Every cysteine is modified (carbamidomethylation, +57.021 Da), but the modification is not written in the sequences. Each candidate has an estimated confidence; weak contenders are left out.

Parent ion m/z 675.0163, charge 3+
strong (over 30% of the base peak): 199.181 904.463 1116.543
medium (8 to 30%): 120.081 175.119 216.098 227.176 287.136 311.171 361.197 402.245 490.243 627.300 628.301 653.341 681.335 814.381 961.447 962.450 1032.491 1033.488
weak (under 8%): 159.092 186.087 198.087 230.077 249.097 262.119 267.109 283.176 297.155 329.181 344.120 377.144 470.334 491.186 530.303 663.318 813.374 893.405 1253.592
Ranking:
- LLGGTLSQHPDPNYQGLGR	fairly confident, 90%
Error: -0.6 ppm
Intensity explained: 57%
Bond coverage: 7 of 18
Protein match: Long-chain fatty acid transport protein (fadL, B4EZH7)
Residues: 191-209
Measured neutral mass: 2022.027 Da
Marked peaks:
- 175.119: y1
- 186.087: int. QG
- 198.087: int. SQ-H2O
- 199.181: a2
- 216.098: int. SQ
- 227.176: b2
- 311.171: int. LSQ-H2O
- 329.181: int. LSQ
- 402.245: y4
- 530.303: y5
- 627.300: y11²⁺
- 904.463: y8
- 1116.543: y10
- 1253.592: y11

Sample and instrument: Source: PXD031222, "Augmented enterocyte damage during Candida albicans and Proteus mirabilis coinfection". The study covers Candida albicans and Proteus mirabilis HI4320. The sample: strain: HI4320; medium: KBM cell culture medium; treatment: none (unconditioned medium); time: 5 h. The sample was digested using trypsin. Acquisition was done on Q Exactive HF.